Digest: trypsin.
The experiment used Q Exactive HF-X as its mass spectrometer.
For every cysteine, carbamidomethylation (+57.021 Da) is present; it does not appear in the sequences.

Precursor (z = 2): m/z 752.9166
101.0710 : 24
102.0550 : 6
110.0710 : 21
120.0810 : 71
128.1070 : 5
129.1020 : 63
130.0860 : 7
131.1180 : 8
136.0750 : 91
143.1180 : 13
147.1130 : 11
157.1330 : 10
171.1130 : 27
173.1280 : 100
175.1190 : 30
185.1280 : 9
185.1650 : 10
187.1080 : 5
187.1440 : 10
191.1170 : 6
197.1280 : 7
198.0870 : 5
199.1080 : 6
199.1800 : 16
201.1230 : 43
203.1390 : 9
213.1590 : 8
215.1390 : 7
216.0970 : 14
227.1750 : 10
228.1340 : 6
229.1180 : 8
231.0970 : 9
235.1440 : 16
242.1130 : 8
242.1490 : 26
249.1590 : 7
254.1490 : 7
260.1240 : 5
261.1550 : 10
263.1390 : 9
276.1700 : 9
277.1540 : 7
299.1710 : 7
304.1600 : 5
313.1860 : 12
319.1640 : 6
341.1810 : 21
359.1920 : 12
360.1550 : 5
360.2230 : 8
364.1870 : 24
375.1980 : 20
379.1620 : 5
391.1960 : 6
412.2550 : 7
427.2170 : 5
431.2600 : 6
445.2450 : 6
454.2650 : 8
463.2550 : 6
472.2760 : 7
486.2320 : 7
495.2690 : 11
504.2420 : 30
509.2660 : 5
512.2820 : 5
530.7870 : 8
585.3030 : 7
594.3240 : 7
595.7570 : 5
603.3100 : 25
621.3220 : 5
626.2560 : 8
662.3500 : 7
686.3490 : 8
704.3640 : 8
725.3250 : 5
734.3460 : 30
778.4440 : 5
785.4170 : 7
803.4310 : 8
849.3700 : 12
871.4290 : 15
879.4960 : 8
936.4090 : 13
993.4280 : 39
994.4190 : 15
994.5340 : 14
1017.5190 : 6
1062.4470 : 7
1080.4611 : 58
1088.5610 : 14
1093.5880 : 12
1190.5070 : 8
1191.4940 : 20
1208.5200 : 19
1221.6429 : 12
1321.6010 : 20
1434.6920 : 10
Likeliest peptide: VALGAVDTALYAVGGK [very likely]
Molecular formula: C68H113N17O21
Calculated mass: 1503.8297 Da
Bonds covered: 10 of 15
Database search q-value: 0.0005
Neutral mass: 1503.819 Da
Interpreted peaks: 129.1020 [y1-H2O] | 130.0860 [y1-NH3] | 136.0750 [Imm-Y] | 143.1180 [a2] | 147.1130 [y1] | 171.1130 [b2] | 187.1080 [y2-NH3] | 261.1550 [y3] | 360.2230 [y4] | 412.2550 [b5] | 431.2600 [y5] | 594.3240 [y6] | 778.4440 [y8] | 879.4960 [y9] | 1093.5880 [y11] | 1221.6429 [y13]